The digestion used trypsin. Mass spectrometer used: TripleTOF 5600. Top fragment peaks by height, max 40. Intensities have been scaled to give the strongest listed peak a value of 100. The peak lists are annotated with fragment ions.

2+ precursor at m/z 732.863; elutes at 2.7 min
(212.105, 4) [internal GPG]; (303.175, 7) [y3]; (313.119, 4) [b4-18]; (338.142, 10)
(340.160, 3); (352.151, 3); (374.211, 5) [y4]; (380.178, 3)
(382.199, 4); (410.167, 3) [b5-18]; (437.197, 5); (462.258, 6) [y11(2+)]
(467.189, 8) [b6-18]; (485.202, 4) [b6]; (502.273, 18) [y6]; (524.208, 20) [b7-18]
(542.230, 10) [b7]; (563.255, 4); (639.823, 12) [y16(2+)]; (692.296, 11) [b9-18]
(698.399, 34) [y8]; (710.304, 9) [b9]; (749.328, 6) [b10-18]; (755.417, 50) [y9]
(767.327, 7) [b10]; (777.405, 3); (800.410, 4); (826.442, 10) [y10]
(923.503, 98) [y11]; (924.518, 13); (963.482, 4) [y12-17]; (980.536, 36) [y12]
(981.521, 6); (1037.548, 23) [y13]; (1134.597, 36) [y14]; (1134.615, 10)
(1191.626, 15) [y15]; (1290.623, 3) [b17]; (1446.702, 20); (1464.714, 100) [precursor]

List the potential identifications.
GESGPGGPAGPVGAAGAR
Estimated confidence: 99%

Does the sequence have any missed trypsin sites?
No missed cleavages.

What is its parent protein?
Collagen, type I, alpha 2 (A0A8C4H4U5), residues 970 to 987 (other genes whose proteins hold it: 7).

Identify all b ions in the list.
b6, b7, b9, b10 and b17.

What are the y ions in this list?
y3, y4, y6, y8, y9, y10, y11, y12, y13, y14, y15 and y16.